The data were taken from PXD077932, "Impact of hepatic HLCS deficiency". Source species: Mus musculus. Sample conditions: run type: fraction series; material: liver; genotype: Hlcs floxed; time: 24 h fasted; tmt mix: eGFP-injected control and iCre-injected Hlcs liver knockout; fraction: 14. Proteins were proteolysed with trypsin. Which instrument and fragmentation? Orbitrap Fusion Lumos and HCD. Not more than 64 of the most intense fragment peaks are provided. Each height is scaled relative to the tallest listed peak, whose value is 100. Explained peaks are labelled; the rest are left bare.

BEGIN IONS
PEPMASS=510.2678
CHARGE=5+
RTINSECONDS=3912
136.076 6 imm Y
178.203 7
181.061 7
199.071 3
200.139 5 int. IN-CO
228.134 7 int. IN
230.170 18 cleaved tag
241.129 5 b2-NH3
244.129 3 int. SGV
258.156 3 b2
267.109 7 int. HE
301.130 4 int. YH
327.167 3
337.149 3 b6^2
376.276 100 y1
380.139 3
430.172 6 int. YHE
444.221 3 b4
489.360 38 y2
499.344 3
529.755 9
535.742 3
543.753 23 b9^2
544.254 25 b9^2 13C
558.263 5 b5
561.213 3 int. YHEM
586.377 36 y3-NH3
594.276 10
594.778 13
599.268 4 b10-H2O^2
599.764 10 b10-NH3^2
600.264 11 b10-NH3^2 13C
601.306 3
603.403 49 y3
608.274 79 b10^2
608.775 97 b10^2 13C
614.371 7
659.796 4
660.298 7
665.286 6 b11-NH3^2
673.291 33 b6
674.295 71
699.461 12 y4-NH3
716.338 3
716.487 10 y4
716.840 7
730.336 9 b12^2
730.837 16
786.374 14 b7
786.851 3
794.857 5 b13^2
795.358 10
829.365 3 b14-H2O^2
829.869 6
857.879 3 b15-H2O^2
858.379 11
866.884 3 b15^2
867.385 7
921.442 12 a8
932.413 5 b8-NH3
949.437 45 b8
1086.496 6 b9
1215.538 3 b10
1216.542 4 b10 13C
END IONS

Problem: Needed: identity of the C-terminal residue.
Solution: Residue: lysine (K).

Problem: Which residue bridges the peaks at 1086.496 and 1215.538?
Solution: Subtraction gives 129.042, which matches the residue mass of glutamate (E) (129.043).

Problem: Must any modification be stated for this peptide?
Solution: Yes. Mods: a TMT 6/10/11-plex tag on K20.

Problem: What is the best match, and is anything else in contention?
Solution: TREGNDLYHEMIESGVINLK(tmt) (0.99)

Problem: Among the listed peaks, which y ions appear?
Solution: y1, y2, y3 and y4.

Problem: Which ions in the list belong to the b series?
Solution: b2, b4, b5, b6, b7, b8, b9, b10, b12, b13 and b15.

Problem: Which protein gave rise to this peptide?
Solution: ATP synthase F(1) complex catalytic subunit beta, mitochondrial (Atp5f1b, P56480), residues 240 to 259.

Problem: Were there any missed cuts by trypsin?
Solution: 1, namely after R2.